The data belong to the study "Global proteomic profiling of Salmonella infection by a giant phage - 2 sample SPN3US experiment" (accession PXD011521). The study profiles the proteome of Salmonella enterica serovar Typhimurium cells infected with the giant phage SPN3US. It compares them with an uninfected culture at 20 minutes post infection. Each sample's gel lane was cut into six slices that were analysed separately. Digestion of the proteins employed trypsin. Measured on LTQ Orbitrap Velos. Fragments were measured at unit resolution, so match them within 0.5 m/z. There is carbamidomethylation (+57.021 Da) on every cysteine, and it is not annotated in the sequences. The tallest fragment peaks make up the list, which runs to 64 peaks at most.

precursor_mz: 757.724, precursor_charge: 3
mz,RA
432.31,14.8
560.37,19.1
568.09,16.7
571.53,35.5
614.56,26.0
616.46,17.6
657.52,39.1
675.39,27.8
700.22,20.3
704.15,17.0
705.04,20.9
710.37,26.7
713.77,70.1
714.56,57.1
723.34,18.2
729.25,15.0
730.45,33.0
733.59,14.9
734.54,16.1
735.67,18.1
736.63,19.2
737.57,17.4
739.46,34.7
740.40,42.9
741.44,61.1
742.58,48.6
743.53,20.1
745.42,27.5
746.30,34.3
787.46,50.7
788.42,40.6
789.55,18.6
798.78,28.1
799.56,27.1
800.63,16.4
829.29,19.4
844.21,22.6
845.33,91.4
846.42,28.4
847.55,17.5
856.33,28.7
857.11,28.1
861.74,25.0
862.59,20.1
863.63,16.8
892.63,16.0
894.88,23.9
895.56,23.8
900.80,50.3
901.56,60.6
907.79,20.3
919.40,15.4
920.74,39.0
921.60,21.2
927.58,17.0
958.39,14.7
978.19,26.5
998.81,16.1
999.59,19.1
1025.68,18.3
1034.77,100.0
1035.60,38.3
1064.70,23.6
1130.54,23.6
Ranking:
1. M[Oxidation]RPGDILGALTGDIGLDGADIGK (prob. 99%)
Elemental formula: C96H163N27O34S
Calculated mass: 2270.1576 Da
Bond coverage: 10 of 22
Fragment ions:
y4: 432.31
y6: 560.37
b11^2+: 571.53
y13^2+: 616.46
b13^2+: 657.52
y7: 675.39
b14^2+: 713.77
y9: 845.33
y9 isotope: 846.42
b8 or b17^2+: 856.33
y19^2+: 907.79
b19^2+: 920.74
y10: 958.39
b20^2+: 978.19
b21^2+: 1034.77
y12: 1130.54